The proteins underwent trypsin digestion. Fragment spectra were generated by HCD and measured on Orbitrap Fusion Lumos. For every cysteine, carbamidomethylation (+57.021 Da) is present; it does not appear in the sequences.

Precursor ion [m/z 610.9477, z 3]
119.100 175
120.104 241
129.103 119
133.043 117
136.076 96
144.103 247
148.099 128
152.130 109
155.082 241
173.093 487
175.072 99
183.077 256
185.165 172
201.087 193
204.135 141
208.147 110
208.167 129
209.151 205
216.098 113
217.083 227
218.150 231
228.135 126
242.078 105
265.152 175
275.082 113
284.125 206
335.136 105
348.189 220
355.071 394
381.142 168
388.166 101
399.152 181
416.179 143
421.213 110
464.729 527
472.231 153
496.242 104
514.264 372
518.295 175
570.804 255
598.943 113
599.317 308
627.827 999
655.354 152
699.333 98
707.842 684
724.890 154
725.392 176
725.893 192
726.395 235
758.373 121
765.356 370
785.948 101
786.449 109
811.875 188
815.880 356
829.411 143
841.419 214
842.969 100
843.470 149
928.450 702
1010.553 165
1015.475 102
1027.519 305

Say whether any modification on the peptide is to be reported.
No reportable modification.

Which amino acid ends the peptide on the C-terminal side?
Lysine (K).

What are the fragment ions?
y2 +GK at 204.135 | y4 +GS at 348.189 | y6 +GI at 518.295 | y7 +H at 655.354 | y9 +GE at 841.419 | y9^2+ at 421.213 | y10 +S at 928.450 | y10^2+ at 464.729 | y11 +V at 1027.519 | y11^2+ at 514.264 | y12^2+ +L at 570.804 | y13^2+ +G at 599.317 | y14^2+ +G at 627.827 | y15^2+ +C at 707.842 | y16^2+ +D at 765.356 | y17^2+ +T at 815.880 | b2 +EA at 201.087 | y1-H2O at 129.103 | y15-NH3^2+ at 699.333 | b2-H2O at 183.077 | b3-H2O at 284.125 | b4-H2O at 399.152 | a2 at 173.093 | int. TD at 217.083 | int. GGL at 228.135 | int. CGG at 275.082 | int. CGGL at 388.166 | immonium C(cam) at 133.043

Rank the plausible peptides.
EATDCGGLVSGEHGIGSGK
How sure: 99%
Other possibilities: none close

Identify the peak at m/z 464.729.
The ion at m/z 464.729 is y10^2+, corresponding to the last 10 residues (SGEHGIGSGK), charge 2+.

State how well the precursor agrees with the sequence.
Calculated m/z: 610.9477; error: -0.1 ppm.

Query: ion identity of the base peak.
The annotation at m/z 627.827 is y14^2+, which stands for the last 14 residues (GGLVSGEHGIGSGK), charge 2+.